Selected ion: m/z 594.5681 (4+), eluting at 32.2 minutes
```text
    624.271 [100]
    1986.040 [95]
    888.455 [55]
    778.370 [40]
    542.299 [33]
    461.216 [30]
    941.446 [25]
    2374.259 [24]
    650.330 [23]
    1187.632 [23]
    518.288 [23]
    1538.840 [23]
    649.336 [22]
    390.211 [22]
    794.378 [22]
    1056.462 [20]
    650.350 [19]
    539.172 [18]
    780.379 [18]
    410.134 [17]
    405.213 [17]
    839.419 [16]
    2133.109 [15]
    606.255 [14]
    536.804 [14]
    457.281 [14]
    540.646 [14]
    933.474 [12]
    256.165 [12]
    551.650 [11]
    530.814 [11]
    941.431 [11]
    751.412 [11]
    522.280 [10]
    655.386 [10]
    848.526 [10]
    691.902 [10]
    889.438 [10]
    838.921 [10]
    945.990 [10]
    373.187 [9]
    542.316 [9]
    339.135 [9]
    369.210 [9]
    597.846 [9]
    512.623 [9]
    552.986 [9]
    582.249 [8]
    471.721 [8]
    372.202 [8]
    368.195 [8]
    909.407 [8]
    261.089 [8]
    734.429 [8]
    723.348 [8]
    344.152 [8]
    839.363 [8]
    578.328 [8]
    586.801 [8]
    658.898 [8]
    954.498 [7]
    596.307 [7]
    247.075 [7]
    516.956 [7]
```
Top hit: NKFPIVSGRPLKEDAVYNGDR, highly likely, 90%
PTMs: none
Calculated mass: 2374.2393 Da
Precursor mass error: +1.7 ppm
Share of listed intensity explained: 40%
Cleavages seen: 9 of 20
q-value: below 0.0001
Source protein: Aminopeptidase N (CCNA_02281, A0A0H3C9F4)
Position in protein: 391-411
Protein's organism: Caulobacter vibrioides
Measured neutral mass: 2374.243 Da
Stretches of unproven order: N1-K2, P4-I5, S7-E13, N18-R21
What each peak is:
| m/z | ion |
|---|---|
| 372.202 | b_3-H2O |
| 373.187 | b_3-NH3 |
| 390.211 | b_3 |
| 457.281 | int FPIV |
| 461.216 | y_4 |
| 551.650 | b_15 3+ |
| 606.255 | y_5-H2O |
| 624.271 | y_5 |
| 723.348 | y_6 |
| 794.378 | y_7 |
| 838.921 | y_15 2+ |
| 839.419 | y_15 2+ M+1 |
| 888.455 | y_16 2+ |
| 909.407 | y_8 |
| 1986.040 | y_18 |
| 2133.109 | y_19 |

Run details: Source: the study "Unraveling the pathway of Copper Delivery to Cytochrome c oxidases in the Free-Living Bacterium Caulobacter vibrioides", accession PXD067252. Species of origin: Caulobacter vibrioides NA1000. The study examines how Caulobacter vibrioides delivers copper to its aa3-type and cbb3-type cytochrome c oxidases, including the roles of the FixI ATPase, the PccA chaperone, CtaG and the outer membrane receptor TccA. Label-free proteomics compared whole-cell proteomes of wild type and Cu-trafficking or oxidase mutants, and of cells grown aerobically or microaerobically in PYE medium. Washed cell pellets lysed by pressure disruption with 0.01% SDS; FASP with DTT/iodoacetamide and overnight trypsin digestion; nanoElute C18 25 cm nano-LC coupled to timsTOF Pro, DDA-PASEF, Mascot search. The sample: strain: NA1000; material: whole cells. Enzymatic digestion was performed using trypsin. Note that the instrument was timsTOF Pro.